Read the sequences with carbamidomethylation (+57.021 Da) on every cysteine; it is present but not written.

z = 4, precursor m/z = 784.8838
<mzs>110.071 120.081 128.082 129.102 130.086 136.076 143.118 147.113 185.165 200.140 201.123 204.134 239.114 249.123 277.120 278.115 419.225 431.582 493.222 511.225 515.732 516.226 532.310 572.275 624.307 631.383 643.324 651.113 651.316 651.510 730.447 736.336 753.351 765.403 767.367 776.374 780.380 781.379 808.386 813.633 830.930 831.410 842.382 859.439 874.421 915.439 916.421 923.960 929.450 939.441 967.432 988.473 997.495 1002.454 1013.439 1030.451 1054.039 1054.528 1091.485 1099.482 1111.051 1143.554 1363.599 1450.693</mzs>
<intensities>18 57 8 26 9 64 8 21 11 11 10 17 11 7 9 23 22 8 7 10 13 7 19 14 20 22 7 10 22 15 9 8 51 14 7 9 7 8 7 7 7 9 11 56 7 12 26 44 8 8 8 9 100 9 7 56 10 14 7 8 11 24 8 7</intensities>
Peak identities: 110.071 -> Imm-H | 120.081 -> Imm-F | 129.102 -> y1-H2O+ | 130.086 -> y1-NH3+ | 136.076 -> Imm-Y | 147.113 -> y1+ | 201.123 -> internal-IS | 204.134 -> y2+ | 239.114 -> b2+ | 249.123 -> internal-FE-CO | 277.120 -> internal-FE | 278.115 -> internal-YN | 419.225 -> y4+ | 493.222 -> b5-H2O+ | 511.225 -> b5+ | 515.732 -> b9++ | 532.310 -> y5+ | 572.275 -> b10++ | 624.307 -> b6+ | 631.383 -> y6+ | 730.447 -> y7+ | 736.336 -> b7-NH3+ | 753.351 -> b7+ | 765.403 -> y14++ | 780.380 -> p-H2O++++ | 830.930 -> y15++ | 859.439 -> y16++ | 915.439 -> y17-NH3++ | 916.421 -> b8+ | 923.960 -> y17++ | 997.495 -> y18++ | 1013.439 -> b9-NH3+ | 1030.451 -> b9+ | 1054.039 -> y19++ | 1111.051 -> y20++ | 1143.554 -> b10+
Peptide: THNSALEYNIFEGMECRGSPLVVISQGK
Confidence in the match: confident
Close rivals: none
Mods: only the fixed ones
Mass error: -1.8 ppm
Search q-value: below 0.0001
Protein match: Dihydropyrimidinase-related protein 2 (Dpysl2, O08553)
Location: 424-451
Species: Mus musculus
Observed mass: 3135.506 Da
Order not fixed by the main ion series: T1-H2, N3-A5, E15-L21, S25-Q26

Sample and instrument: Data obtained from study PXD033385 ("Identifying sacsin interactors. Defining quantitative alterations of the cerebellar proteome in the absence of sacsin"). Species in the dataset: Homo sapiens and Mus musculus. Experimental condition: strain: C57BL/6; material: cerebellum; genotype: wild type; extract: whole tissue lysate (8 M urea); method: Orbitrap Exploris 480. Enzyme used for proteolysis: trypsin. Fragmentation used: HCD.